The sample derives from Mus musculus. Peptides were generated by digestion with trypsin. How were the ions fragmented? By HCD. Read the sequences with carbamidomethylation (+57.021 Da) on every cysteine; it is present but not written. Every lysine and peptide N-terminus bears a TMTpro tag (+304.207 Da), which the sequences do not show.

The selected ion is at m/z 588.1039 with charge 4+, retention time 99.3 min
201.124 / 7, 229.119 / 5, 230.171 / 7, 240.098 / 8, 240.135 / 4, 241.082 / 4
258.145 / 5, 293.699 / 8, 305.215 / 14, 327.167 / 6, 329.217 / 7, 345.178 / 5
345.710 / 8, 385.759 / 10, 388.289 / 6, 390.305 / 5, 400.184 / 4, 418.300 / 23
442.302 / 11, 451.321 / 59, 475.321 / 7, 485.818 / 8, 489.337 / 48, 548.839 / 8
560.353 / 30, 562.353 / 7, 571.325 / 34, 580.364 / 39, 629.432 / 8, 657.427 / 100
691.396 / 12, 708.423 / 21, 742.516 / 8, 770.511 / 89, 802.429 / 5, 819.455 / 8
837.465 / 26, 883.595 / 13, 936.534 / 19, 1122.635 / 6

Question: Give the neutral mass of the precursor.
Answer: 2348.386 Da = 4 × (m/z − 1.00728).

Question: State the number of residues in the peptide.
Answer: 17 residues in total.

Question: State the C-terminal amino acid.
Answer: The residue is lysine (K).

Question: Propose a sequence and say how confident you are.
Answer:
* IAPALISSGISVVEQEK (very strong)

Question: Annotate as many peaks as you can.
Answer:
201.124	IS internal
229.119	VE internal
240.135	APA internal
258.145	SGI internal
305.215	whole tag
345.178	ISSG internal
345.710	y3-H2O^2+
390.305	a1
418.300	b1
451.321	y1
489.337	b2
562.353	y2-H2O
580.364	y2
629.432	a4
657.427	b4
691.396	y3-NH3
708.423	y3
742.516	a5
770.511	b5
819.455	y4-H2O
837.465	y4
883.595	b6
936.534	y5
1122.635	y7

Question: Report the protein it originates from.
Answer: Gamma-enolase (Eno2, P17183), residues 73 to 89.

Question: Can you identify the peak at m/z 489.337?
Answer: Assignment for m/z 489.337: b2, i.e. the first 2 residues (IA), charge 1+.